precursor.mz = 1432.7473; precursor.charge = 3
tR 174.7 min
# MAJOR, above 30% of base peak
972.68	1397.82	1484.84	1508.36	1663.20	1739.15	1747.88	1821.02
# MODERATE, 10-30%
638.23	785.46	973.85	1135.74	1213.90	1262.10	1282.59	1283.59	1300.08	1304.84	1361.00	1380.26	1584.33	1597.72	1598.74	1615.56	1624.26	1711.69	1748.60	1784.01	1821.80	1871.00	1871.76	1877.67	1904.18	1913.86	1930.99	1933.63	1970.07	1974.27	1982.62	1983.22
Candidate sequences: {"VFAECNDESFWFRSVPLAATSM[Oxidation]LITQGLISKGILSSHPK": 0.35, "VFAECNDESFWFRSVP[Oxidation]LAATSMLITQGLISKGILSSHPK": 0.10, "VFAECNDESFWFRSVPLAATSMLITQGLISKGILSSHP[Oxidation]K": 0.10}
Measured neutral mass: 4295.220 Da
Labelled peaks under the best match:
- y28 2+, 1484.84

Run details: The sample was prepared from Bos taurus. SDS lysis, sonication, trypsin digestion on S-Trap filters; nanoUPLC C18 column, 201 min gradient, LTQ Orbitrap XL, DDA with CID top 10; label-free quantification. Sample conditions: material: brain cortex; health: healthy; treatment: aged (16-24 years). Proteolytic enzyme: trypsin. For these spectra the fragmentation method was CID. Fragments were measured at unit resolution, so match them within 0.5 m/z.